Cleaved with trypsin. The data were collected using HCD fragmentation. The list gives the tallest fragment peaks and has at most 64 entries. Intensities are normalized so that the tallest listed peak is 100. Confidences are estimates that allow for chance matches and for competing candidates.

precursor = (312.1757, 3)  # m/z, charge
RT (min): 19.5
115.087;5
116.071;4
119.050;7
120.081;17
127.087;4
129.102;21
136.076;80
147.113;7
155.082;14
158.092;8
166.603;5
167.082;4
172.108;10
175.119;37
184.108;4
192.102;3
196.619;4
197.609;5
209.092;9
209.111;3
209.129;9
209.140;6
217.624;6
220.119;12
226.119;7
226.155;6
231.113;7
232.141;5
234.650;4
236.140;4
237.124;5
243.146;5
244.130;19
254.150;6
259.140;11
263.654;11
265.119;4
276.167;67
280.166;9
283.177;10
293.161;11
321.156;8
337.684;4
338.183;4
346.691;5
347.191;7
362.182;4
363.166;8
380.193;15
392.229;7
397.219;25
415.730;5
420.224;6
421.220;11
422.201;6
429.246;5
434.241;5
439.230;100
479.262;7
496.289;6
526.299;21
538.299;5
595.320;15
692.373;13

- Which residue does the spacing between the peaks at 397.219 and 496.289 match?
  Spacing 99.070 -> valine (V), residue mass 99.068.

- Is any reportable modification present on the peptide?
  No.

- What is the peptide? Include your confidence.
  NKPGVYTR [0.99]

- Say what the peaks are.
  {"127.087": "internal-PG-CO", "136.076": "immonium Y", "155.082": "internal-PG", "158.092": "y1-NH3", "175.119": "y1", "220.119": "y3++", "226.119": "b2-NH3", "226.155": "internal-KP", "237.124": "internal-YT-CO", "243.146": "b2", "254.150": "internal-PGV", "259.140": "y2-NH3", "265.119": "internal-YT", "276.167": "y2", "283.177": "internal-KPG", "337.684": "y6-H2O++", "346.691": "y6++", "380.193": "b4-NH3", "397.219": "b4", "421.220": "y3-H2O", "422.201": "y3-NH3", "439.230": "y3", "479.262": "b5-NH3", "496.289": "b5", "538.299": "y4", "595.320": "y5", "692.373": "y6"}

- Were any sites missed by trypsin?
  Zero missed sites.